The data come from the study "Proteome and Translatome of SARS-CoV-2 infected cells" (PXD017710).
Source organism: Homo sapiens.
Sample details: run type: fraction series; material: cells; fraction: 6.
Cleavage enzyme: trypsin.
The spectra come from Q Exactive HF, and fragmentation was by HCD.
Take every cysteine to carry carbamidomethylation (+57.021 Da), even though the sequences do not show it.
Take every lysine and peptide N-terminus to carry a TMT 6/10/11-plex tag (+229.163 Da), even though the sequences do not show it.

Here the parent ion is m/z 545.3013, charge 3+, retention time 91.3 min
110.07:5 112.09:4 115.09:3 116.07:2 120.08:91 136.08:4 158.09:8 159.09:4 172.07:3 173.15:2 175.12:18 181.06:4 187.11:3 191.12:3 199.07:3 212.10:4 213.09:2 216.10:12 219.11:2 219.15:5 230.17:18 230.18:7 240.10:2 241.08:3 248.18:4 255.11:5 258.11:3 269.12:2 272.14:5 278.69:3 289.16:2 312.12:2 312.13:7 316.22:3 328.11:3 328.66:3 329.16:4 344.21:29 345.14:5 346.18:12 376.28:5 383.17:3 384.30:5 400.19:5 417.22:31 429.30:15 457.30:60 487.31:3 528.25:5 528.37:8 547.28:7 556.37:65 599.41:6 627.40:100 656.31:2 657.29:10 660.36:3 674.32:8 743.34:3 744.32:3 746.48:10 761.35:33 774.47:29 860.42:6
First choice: NLVAFVSQEAGNR (confidence 99%)
Mods: only the fixed ones
Theoretical neutral mass: 1632.8787 Da
Precursor mass error: +2.1 ppm
Intensity explained: 86%
Bonds covered: 11 of 12
Taxon: Homo sapiens
Observed mass: 1632.882 Da
Stretches of unproven order: Q8-E9
Annotated peaks: R-NH3 immonium (112.09) | F immonium (120.08) | y1-NH3 (158.09) | internal GN (172.07) | y1 (175.12) | internal VS (187.11) | internal AF-CO (191.12) | internal SQ (216.10) | internal AF (219.11) | whole tag (230.17) | internal QE-H2O (240.10) | internal QE (258.11) | y2-NH3 (272.14) | y2 (289.16) | a1 (316.22) | y6-H2O++ (328.66) | y3-NH3 (329.16) | b1 (344.21) | internal SQE (345.14) | y3 (346.18) | y4-NH3 (400.19) | y4 (417.22) | a2 (429.30) | b2 (457.30) | y5-H2O (528.25) | a3 (528.37) | b3 (556.37) | a4 (599.41) | b4 (627.40) | y6-H2O (656.31) | y6-NH3 (657.29) | y6 (674.32) | y7-H2O (743.34) | y7-NH3 (744.32) | a5 (746.48) | y7 (761.35) | b5 (774.47) | y8 (860.42)